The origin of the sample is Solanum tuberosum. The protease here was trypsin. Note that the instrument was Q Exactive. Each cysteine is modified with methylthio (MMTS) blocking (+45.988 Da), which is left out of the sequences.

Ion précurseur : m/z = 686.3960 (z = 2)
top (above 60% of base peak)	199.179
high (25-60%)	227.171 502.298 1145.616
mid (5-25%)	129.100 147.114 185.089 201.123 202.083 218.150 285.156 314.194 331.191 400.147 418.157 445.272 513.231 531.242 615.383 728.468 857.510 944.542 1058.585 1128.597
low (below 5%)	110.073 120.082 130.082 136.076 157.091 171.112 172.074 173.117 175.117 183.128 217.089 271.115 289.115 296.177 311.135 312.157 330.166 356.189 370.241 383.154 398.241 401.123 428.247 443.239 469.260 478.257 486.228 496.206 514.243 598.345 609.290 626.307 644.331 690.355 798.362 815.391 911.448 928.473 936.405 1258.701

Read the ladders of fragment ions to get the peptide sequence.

A precursor at m/z 686.3960 with charge 2+ means a neutral mass of 1370.777 Da.

Take water plus a proton (19.018) as the start and read the y series from the C-terminus:
y1 147.114: +128.096 = K
y2 218.150: +71.036 = A
y ion 502.298: +284.148 = possibly Q + R (order not shown)
y ion 615.383: +113.085 = L/I
y ion 728.468: +113.085 = L/I
y ion 857.510: +129.042 = E
y ion 944.542: +87.032 = S
y ion 1058.585: +114.043 = N
y ion 1145.616: +87.031 = S
y ion 1258.701: +113.085 = L/I
From the end of the y ladder to the whole peptide (MH+): 113.08 = L/I

b ladder, starting at 1.007 for a proton, read from the N-terminus:
b ion 428.247: +427.240 = unidentified residues
b ion 644.331: +216.084 = possibly D + T, or E + S (order not shown)

The steps fix LLSNSELL(284.148 Da)AK, where a mass stands for residues that they leave open. Any L could be I.

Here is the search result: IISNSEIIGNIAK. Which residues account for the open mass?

284.148 = GNI (calculated 284.148)
Calculated mass 1370.777 Da; observed 1370.777 Da.

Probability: 0.99
Fragment annotation:
mz,ion
147.114,y1
171.112,int(IG)
172.074,int(GN)
199.179,a2
201.123,y2-NH3
202.083,int(SN)
218.150,y2
285.156,int(IGN)
289.115,int(SNS)
312.157,int(SEI-H2O)
330.166,int(SEI)
398.241,int(IIGN)
418.157,int(SNSE)
428.247,b4
502.298,y5
615.383,y6
644.331,b6
728.468,y7
857.510,y8
944.542,y9
1058.585,y10
1128.597,y11-NH3
1145.616,y11
1258.701,y12